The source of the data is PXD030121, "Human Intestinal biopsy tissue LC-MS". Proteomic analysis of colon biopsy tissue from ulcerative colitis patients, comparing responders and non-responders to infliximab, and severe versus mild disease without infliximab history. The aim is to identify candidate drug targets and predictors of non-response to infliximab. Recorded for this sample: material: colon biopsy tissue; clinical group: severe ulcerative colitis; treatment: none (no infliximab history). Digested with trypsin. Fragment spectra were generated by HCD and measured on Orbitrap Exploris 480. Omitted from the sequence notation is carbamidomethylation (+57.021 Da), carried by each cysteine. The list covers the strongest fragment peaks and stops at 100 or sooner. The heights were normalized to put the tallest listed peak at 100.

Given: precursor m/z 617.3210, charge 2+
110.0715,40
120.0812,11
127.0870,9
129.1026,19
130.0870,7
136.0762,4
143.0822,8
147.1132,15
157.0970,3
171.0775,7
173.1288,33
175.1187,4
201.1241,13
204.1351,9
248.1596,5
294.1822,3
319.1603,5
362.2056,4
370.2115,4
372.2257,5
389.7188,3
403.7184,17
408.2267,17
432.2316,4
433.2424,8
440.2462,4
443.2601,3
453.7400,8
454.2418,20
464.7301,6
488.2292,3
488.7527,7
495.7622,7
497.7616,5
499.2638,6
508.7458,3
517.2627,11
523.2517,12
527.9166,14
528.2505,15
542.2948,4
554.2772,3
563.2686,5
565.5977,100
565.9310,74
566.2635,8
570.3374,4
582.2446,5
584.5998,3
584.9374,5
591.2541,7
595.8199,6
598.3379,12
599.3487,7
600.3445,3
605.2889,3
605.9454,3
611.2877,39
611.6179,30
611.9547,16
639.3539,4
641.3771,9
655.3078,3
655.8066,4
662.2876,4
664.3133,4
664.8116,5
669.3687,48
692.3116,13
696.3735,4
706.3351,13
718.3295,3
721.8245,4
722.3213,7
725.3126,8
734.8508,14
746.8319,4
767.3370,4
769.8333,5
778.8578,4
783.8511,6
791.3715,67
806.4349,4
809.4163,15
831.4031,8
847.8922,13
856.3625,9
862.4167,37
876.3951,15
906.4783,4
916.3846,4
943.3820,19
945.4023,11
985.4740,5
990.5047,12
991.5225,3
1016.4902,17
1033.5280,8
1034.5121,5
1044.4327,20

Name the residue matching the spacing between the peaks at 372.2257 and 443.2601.
The two peaks differ by 71.0344; this matches alanine (A), residue mass 71.0371.

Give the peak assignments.
862.42 = y8 | 173.13 = a2 | 129.10 = y1-18 | 1016.49 = y9-17 | 147.11 = y1 | 692.31 = y6 | 201.12 = b2 | 517.26 = y9^2 | 1033.53 = y9 | 130.09 = y1-17 | 372.23 = b3 | 563.27 = y5 | 248.16 = y2 | 443.26 = b4 | 508.75 = y9-17^2

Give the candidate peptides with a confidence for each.
TVK[Carbamyl]AVEDEATK
ID confidence: 90%
Other candidates: none in contention

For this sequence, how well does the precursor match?
The error is +2.1 ppm, given a calculated m/z of 617.3197.

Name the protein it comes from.
Talin-1 (TLN1, Q9Y490), residues 2131 to 2141.

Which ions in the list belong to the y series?
y1, y2, y5, y6, y8 and y9.

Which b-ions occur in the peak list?
b2, b3 and b4.